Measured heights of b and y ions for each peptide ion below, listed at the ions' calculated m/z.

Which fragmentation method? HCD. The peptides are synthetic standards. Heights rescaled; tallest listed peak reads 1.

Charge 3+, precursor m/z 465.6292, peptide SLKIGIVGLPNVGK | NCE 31
[147.113, 0.02] <y1>|[201.123, 0.04] <b2>|[204.134, 0.06] <y2>
[257.653, 0.23] <y5++>|[303.203, 0.13] <y3>|[314.195, 0.02] <y6++>
[329.218, 0.02] <b3>|[384.753, 0.01] <b8++>|[417.246, 0.08] <y4>
[442.302, 0.03] <b4>|[499.324, 0.15] <b5>|[514.298, 1.00] <y5>
[597.882, 0.03] <y12++>|[612.408, 0.31] <b6>|[627.382, 0.04] <y6>
[684.404, 0.34] <y7>|[711.476, 0.02] <b7>|[768.498, 0.19] <b8>
[783.472, 0.04] <y8>

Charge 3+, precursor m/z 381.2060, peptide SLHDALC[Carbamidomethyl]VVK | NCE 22
[147.113, 0.27] <y1>|[173.128, 0.21] <y3++>|[201.123, 0.10] <b2>
[227.108, 0.05] <b4++>|[246.181, 0.29] <y2>|[253.144, 0.23] <y4++>
[262.627, 0.05] <b5++>|[309.686, 0.05] <y5++>|[319.169, 0.07] <b6++>
[338.182, 0.05] <b3>|[345.250, 0.41] <y3>|[399.184, 0.06] <b7++>
[448.718, 0.01] <b8++>|[453.209, 0.11] <b4>|[471.247, 0.14] <y8++>
[505.280, 1.00] <y4>|[524.246, 0.69] <b5>|[527.789, 0.07] <y9++>
[618.364, 0.06] <y5>|[637.330, 0.28] <b6>|[689.401, 0.02] <y6>
[797.361, 0.08] <b7>|[804.428, 0.02] <y7>|[896.429, 0.02] <b8>

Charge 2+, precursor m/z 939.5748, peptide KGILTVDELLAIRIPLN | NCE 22
[343.198, 0.80] <y3>|[412.292, 0.18] <b4>|[456.282, 0.31] <y4>
[513.340, 0.09] <b5>|[612.383, 1.00] <y5>|[725.467, 0.35] <y6>
[727.435, 0.29] <b7>|[768.480, 0.80] <b14++>|[796.504, 0.53] <y7>
[856.477, 0.11] <b8>|[873.548, 0.65] <b16++>|[909.588, 0.20] <y8>
[969.562, 0.29] <b9>|[1022.672, 0.10] <y9>|[1082.646, 0.44] <b10>
[1153.683, 0.21] <b11>|[1266.767, 0.81] <b12>|[1365.810, 0.13] <y12>
[1422.868, 0.19] <b13>|[1535.952, 0.37] <b14>

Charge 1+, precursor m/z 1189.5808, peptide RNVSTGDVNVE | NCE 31
[271.151, 0.03] <b2>|[370.220, 0.02] <b3>|[457.252, 0.02] <b4>
[558.299, 0.02] <b5>|[615.321, 0.02] <b6>|[730.348, 1.00] <b7>
[829.416, 0.05] <b8>|[943.459, 0.08] <b9>|[1042.528, 0.09] <b10>